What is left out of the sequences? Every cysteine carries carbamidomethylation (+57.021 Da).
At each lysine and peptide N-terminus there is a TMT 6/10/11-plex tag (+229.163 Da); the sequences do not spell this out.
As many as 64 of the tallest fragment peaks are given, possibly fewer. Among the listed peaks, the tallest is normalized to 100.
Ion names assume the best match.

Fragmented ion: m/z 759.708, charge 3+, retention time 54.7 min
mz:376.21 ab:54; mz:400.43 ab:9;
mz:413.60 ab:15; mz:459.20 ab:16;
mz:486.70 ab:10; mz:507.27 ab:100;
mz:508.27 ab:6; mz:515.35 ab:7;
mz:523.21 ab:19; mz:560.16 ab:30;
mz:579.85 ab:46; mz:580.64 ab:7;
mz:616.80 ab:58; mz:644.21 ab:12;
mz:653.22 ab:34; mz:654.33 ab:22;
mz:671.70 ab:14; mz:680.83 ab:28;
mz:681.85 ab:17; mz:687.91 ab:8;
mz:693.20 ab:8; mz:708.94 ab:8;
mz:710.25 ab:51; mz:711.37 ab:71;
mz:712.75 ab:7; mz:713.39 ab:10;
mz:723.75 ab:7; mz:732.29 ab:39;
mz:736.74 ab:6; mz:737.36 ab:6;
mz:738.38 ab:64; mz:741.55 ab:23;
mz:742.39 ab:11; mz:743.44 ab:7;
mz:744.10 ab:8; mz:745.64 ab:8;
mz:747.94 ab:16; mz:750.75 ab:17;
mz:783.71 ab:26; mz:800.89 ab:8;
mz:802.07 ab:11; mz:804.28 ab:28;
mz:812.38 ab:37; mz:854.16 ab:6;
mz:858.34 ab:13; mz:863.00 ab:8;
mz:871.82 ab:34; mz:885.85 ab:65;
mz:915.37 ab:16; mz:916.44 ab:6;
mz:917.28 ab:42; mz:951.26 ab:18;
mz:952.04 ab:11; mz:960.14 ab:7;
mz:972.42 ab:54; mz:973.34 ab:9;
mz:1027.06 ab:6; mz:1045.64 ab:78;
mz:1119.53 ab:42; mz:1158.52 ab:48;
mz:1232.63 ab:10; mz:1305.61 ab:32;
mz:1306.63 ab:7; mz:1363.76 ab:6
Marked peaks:
376.21: y1
507.27: y2
654.33: y3
711.37: y4
858.34: y5
915.37: y6
972.42: y7
486.70: y7(2+)
1119.53: y8
560.16: y8(2+)
1232.63: y9
616.80: y9(2+)
680.83: y10(2+)
737.36: y11(2+)
515.35: b3
804.28: b5
917.28: b6
459.20: b6(2+)
523.21: b7(2+)
1158.52: b8
579.85: b8(2+)
1305.61: b9
653.22: b9(2+)
710.25: b11(2+)
783.71: b12(2+)
812.38: b13(2+)
885.85: b14(2+)
951.26: b15(2+)
644.21: b4 or b9-H2O(2+)
508.27: y2 isotope
916.44: y6 isotope
973.34: y7 isotope
1306.63: b9 isotope
Best candidate: VADECIQIM(ox)GGM(ox)GFMK [very strong]
PTMs: oxidation on M9 and oxidation on M12; Elemental formula: C91[13C]8H163N21[15N]2O29S4; Explained intensity: 68%; Bonds covered: 12 of 15; Neutral mass: 2276.102 Da

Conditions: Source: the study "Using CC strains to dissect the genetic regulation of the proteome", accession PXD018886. Source organism: Mus musculus. The sample: material: liver; strain: Collaborative Cross inbred strains (mixed); mixed: 10 Collaborative Cross mice of both sexes plus pooled reference channel. Proteolytic enzyme: trypsin. Instrument used: Orbitrap Fusion Lumos. Fragmentation used: CID. The fragment scans are low resolution (about ±0.5 m/z).